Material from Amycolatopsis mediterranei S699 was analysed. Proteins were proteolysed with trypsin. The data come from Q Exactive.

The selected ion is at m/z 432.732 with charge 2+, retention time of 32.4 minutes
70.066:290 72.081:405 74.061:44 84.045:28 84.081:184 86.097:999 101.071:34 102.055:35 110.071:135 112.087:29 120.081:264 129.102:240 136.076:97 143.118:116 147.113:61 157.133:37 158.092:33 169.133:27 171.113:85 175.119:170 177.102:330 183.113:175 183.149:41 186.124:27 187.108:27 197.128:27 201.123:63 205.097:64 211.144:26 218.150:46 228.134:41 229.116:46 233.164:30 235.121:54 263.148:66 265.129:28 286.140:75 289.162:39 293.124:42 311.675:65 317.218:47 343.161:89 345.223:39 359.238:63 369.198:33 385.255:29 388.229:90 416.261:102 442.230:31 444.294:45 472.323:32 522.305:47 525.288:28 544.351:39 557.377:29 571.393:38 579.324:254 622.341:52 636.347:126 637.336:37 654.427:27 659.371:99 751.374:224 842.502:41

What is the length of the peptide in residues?
Peptide length = 8 residues.

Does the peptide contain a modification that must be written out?
No, none to report.

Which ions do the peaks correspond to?
ion	m/z
y(1) +R	175.119
y(4) +LAY	522.305
y(5) +D	637.336
y(7) +GG	751.374
b(2) +LG	171.113
b(3) +G	228.134
b(4) +D	343.161
y(1)-NH3	158.092
a(2)	143.118
internal GDL	286.140
imm L/I	86.097
imm R-NH3	112.087
imm Y	136.076

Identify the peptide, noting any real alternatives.
LGGDLAYR
Estimated probability: 90%
Could also be: AGVDALYR (prob. 10%)
The evidence is split between these peptides.
Probably mixed in: KVFLADPHVGGR/3 at m/z 432.58, with y(3) 289.162, y(4) 388.229, y(5) 525.288, y(6) 622.341